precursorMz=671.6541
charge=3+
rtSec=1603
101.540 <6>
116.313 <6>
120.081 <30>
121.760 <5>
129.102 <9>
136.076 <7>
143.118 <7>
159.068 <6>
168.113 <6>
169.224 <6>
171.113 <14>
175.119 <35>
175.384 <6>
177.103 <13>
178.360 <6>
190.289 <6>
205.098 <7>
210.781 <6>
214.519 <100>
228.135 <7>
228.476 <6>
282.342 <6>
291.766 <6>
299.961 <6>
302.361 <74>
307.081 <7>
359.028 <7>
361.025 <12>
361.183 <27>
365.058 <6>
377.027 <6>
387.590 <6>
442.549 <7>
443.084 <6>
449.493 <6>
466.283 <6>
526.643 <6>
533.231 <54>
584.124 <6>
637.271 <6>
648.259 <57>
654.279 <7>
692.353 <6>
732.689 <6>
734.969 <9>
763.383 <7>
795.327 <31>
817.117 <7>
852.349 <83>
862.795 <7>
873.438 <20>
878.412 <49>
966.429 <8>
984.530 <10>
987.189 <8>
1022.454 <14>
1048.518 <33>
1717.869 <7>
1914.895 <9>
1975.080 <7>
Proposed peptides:
1) AAVANHQADIGLGFDGDADR [confident, 98%]
PTMs: none; Monoisotopic mass: 2011.9348 Da; Mass error: +2.8 ppm; Order not shown by the fragments: A1-Q7, G16-D17, A18-D19
Annotated peaks: 175.12: y1 +R | 361.18: y3 +AD | 533.23: y5 +GD | 648.26: y6 +D | 795.33: y7 +F | 852.35: y8 +G | 1022.45: y10 +GL | 692.35: b7 | 763.38: b8 +A | 878.41: b9 +D | 1048.52: b11 +IG | 143.12: internal-AV-CO | 171.11: internal-AV | 177.10: internal-GF-CO | 205.10: internal-GF | 228.14: internal-GLG | 120.08: imm F

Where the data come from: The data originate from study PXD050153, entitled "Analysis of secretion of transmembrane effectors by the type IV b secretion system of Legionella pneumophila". The origin of the sample is Legionella pneumophila. Proteolytic enzyme: trypsin. Acquisition details: instrument Q Exactive, fragmentation HCD.